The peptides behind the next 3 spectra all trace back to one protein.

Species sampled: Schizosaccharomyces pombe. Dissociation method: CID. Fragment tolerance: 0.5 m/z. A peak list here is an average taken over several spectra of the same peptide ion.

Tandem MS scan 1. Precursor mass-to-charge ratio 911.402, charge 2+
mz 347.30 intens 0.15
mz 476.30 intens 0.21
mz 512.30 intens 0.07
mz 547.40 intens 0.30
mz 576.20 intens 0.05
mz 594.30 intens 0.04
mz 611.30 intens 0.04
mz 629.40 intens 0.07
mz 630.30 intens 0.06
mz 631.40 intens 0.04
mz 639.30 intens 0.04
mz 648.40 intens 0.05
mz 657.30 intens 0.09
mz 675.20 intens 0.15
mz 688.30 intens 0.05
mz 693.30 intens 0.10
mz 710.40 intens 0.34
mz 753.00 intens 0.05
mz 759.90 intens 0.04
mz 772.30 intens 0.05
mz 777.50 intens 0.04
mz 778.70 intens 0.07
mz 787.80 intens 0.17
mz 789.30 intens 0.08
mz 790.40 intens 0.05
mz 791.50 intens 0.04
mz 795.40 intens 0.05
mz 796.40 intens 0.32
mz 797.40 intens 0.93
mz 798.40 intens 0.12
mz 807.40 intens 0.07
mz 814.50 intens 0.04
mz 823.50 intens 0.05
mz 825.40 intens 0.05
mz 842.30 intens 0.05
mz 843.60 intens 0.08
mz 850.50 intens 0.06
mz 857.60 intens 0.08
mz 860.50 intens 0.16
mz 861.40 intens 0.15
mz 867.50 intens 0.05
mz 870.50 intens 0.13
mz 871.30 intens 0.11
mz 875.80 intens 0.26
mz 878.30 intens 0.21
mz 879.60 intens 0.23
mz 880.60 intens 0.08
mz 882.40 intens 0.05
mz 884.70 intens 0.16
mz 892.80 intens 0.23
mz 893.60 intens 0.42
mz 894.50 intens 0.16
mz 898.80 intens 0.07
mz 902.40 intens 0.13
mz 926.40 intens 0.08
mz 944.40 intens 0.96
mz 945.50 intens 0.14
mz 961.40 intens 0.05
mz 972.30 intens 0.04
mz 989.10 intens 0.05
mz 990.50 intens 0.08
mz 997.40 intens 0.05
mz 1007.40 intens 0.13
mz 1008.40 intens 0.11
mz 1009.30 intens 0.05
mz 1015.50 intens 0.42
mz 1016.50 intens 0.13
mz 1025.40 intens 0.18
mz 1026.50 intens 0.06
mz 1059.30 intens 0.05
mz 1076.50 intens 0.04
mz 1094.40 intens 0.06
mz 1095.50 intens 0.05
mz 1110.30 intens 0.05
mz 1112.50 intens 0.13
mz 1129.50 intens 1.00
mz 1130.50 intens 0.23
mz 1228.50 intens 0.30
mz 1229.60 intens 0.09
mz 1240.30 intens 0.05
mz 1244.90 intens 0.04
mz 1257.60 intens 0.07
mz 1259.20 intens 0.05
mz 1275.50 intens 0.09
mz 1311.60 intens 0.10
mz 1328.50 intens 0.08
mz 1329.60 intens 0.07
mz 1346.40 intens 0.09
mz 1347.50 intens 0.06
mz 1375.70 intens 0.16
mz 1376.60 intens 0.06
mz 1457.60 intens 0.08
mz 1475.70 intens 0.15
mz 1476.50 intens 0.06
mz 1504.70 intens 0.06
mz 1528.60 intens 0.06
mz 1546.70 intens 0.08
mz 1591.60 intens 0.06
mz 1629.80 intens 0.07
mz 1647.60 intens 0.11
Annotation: 347.30 = y3 | 476.30 = y4 | 547.40 = y5 | 710.40 = y6 | 797.40 = y7 | 944.40 = y8 | 1015.50 = y9 | 1129.50 = y10 | 1228.50 = y11 | 1375.70 = y12 | 688.30 = y12 2+ | 1504.70 = y13 | 753.00 = y13 2+ | 796.40 = y14 2+ | 594.30 = b5 | 693.30 = b6 | 807.40 = b7 | 878.30 = b8 | 1025.40 = b9 | 1112.50 = b10 | 1275.50 = b11 | 1475.70 = b13 | 1546.70 = b14 | 1647.60 = b15 | 926.40 = y8-H2O | 576.20 = b5-H2O | 675.20 = b6-H2O | 789.30 = b7-H2O | 1007.40 = b9-H2O | 1094.40 = b10-H2O | 1257.60 = b11-H2O | 1328.50 = b12-H2O | 1457.60 = b13-H2O | 1528.60 = b14-H2O | 1629.80 = b15-H2O | 902.40 = precursor-H2O 2+ | 798.40 = y7 isotope | 945.50 = y8 isotope | 1016.50 = y9 isotope | 1026.50 = b9 isotope | 1130.50 = y10 isotope | 1229.60 = y11 isotope | 1376.60 = y12 isotope | 1476.50 = b13 isotope
Candidate: TESEM(+15.99)VNAFSYAEATR (confidence 99%)

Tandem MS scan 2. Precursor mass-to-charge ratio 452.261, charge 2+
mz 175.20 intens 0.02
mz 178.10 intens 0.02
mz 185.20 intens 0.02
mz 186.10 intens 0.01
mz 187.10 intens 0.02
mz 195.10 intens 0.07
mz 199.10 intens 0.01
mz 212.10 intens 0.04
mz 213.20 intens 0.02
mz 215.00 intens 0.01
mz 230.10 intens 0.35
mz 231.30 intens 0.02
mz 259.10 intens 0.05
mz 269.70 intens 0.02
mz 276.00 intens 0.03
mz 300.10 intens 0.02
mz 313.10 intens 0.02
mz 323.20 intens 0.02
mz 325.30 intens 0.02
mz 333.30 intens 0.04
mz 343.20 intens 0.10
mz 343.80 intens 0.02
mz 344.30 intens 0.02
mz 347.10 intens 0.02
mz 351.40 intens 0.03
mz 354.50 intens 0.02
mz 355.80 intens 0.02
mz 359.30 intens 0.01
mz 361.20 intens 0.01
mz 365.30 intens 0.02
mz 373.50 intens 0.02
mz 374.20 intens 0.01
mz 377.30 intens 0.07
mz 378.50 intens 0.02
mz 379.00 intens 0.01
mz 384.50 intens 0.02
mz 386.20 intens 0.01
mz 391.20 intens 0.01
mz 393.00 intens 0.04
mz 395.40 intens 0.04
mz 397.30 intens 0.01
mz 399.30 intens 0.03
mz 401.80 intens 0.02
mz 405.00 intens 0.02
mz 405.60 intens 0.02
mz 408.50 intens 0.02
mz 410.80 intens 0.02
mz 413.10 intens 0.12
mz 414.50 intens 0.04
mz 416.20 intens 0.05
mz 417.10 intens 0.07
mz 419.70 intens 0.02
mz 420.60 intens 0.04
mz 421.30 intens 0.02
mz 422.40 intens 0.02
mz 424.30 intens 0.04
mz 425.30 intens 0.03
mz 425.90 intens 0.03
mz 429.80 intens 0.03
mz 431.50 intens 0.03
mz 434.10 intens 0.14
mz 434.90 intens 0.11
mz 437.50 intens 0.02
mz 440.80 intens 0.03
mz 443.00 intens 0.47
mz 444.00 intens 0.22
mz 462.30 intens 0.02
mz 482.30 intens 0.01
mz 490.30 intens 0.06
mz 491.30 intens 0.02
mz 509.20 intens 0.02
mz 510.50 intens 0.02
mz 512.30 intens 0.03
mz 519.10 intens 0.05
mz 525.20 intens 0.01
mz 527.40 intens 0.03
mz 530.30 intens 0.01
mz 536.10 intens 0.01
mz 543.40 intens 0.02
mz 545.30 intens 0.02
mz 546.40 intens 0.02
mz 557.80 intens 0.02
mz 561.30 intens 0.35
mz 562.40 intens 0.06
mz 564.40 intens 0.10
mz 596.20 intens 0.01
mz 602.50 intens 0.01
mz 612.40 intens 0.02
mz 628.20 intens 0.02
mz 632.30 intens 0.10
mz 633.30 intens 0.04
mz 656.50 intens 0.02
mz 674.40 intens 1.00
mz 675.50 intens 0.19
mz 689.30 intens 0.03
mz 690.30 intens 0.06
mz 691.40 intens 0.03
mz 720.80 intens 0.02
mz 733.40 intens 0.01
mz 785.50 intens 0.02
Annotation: 377.30 = y3 | 490.30 = y4 | 561.30 = y5 | 674.40 = y6 | 230.10 = b2 | 343.20 = b3 | 527.40 = b5 | 259.10 = y2-NH3 | 212.10 = b2-H2O | 443.00 = precursor-H2O 2+ | 491.30 = y4 isotope | 562.40 = y5 isotope | 675.50 = y6 isotope
Candidate: TQIALTEK (confidence 99%)

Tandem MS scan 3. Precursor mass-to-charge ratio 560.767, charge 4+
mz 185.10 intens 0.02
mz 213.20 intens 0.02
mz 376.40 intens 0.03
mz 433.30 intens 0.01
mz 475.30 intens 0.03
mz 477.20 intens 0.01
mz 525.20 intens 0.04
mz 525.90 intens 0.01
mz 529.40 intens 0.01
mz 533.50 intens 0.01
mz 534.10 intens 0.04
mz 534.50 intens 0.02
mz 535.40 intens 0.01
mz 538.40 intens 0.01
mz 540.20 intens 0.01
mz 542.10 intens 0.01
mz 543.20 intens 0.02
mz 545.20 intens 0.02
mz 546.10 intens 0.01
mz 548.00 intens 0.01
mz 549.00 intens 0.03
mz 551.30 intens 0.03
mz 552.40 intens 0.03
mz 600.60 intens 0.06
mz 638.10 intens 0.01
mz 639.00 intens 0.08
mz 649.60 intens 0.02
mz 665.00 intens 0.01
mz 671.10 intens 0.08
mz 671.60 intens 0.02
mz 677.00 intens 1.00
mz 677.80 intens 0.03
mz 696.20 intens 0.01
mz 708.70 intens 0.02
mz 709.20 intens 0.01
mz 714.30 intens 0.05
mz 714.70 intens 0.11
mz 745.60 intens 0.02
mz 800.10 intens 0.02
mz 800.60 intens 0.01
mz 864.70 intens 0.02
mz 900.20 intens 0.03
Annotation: 475.30 = y3 | 376.40 = y5 2+ | 800.10 = y13 2+ | 864.70 = y14 2+ | 900.20 = y15 2+ | 600.60 = y15 3+ | 639.00 = y16 3+ | 677.00 = y17 3+ | 714.70 = y18 3+ | 213.20 = b2 | 745.60 = b14 2+
Candidate: VLNDAESVDKTDSDLYYHR (confidence 99%)

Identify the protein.
Probable mitochondrial import receptor subunit tom70 (tom70, O14217).

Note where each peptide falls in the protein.
VLNDAESVDKTDSDLYYHR (403-421), TESEMVNAFSYAEATR (590-605), TQIALTEK (606-613).

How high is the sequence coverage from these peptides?
43 of 625 residues covered (7%).